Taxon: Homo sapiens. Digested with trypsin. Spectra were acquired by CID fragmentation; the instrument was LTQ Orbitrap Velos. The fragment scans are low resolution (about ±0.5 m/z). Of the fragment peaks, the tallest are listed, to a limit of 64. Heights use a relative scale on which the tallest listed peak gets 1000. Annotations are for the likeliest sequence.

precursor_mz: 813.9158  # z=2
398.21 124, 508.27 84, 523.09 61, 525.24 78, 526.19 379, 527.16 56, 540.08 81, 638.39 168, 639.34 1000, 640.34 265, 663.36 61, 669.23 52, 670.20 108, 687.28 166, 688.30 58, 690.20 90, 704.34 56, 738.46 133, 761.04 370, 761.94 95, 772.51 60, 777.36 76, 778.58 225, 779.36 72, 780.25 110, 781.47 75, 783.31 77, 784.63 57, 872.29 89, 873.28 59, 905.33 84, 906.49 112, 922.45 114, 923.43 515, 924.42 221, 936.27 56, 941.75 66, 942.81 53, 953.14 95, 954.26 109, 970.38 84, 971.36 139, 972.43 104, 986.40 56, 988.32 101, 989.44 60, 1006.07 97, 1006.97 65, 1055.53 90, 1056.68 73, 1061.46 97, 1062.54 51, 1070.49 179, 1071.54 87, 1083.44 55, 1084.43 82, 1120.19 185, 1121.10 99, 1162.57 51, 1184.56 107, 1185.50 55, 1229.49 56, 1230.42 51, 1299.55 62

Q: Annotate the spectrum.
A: 398.21 (y3); 526.19 (y4); 639.34 (y5); 738.46 (y6); 923.43 (y8); 1070.49 (y9); 1184.56 (y10); 1299.55 (y11); 704.34 (b7); 988.32 (b10); 1229.49 (b12); 508.27 (y4-H2O); 777.36 (y7-H2O); 540.08 (b6-NH3); 687.28 (b7-NH3); 872.29 (b9-NH3); 970.38 (b10-H2O); 971.36 (b10-NH3); 1083.44 (b11-H2O); 1084.43 (b11-NH3); 527.16 (y4 iso1); 640.34 (y5 iso1); 688.30 (b7-NH3 iso1); 873.28 (b9-NH3 iso1); 924.42 (y8 iso1); 972.43 (b10-NH3 iso1); 989.44 (b10 iso1); 1071.54 (y9 iso1); 1185.50 (y10 iso1); 1230.42 (b12 iso1)

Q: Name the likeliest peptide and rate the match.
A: GGVNDNFQGVLQNVR(+10) (99%)

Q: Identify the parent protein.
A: Thrombospondin-1 (THBS1, P07996), residues 202 to 216.

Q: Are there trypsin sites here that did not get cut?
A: None present.

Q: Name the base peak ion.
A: The ion y5 gives the peak at m/z 639.34; it corresponds to the last 5 residues (LQNVR), charge 1+.

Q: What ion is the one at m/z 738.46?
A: mz=738.46; ion=y6; description=the last 6 residues (VLQNVR), charge 1+